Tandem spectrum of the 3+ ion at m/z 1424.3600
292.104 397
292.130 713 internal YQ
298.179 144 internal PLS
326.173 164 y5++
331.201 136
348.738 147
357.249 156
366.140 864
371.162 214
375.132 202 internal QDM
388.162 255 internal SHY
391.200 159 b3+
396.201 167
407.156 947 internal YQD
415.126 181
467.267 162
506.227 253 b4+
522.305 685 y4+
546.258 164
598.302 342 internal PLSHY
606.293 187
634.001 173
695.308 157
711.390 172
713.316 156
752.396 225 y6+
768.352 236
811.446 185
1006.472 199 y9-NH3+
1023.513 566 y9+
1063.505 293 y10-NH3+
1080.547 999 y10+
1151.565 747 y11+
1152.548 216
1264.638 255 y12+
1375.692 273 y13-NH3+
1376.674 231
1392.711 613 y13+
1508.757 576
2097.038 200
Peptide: VYQDMGQPLSHYLVSSSHNTYLLEDQLAGPSSTEAYIR with an M+1 precursor (probable, 85%)
Calculated mass: 4269.0325 Da
Explained intensity: 61%
Cleavages seen: 10 of 37
Source protein: 1-phosphatidylinositol 4,5-bisphosphate phosphodiesterase delta-1 (PLCD1, P51178)
Protein positions: 294-331
Neutral mass: 4270.058 Da (M+1 peak)

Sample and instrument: Derived from Homo sapiens. Peptides were generated by digestion with trypsin. Fragmentation technique: HCD.